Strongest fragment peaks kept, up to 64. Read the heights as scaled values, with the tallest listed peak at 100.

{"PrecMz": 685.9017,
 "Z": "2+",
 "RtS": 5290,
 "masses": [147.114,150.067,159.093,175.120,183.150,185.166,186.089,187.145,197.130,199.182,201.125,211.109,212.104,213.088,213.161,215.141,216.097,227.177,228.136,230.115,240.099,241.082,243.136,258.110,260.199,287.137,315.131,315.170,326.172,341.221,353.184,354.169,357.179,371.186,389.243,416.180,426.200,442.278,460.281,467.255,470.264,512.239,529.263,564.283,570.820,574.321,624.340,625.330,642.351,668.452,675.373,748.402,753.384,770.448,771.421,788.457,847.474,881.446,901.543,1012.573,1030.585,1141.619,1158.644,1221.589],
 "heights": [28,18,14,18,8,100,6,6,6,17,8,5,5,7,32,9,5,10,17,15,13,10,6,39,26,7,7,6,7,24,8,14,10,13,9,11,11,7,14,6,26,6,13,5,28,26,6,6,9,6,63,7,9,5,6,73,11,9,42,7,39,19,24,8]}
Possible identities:
1. LVQEILTNAELK - high, 99%
Calculated monoisotopic mass: 1369.7817 Da
Precursor error: +5.2 ppm
Explained intensity: 74%
Bonds covered: 10 of 11
From protein: Aspartate aminotransferase (732869, Q1HQC7)
Species: Bombyx mori
Residues the ladder does not order: L1-V2
Labelled peaks: 147.114 y1, 185.166 a2, 186.089 int(NA), 187.145 int(LT-CO), 197.130 int(LT-H2O), 199.182 int(IL-CO), 213.161 b2, 215.141 int(LT), 227.177 int(IL), 228.136 int(VQ), 230.115 int(QE-CO), 240.099 int(QE-H2O), 243.136 int(EI), 258.110 int(QE), 260.199 y2, 287.137 int(TNA), 315.131 int(NAE), 341.221 b3, 357.179 int(VQE), 389.243 y3, 416.180 int(TNAE), 460.281 y4, 470.264 b4, 570.820 y10-H2O++, 574.321 y5, 675.373 y6, 770.448 y7-H2O, 788.457 y7, 901.543 y8, 1012.573 y9-H2O, 1030.585 y9, 1141.619 y10-NH3, 1158.644 y10

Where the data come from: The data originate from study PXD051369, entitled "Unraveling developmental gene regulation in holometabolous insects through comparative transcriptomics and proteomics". The sample was sourced from Bombyx mori. Proteins were cut into peptides with trypsin. Mass spectrometer Orbitrap Exploris 480, fragmentation HCD.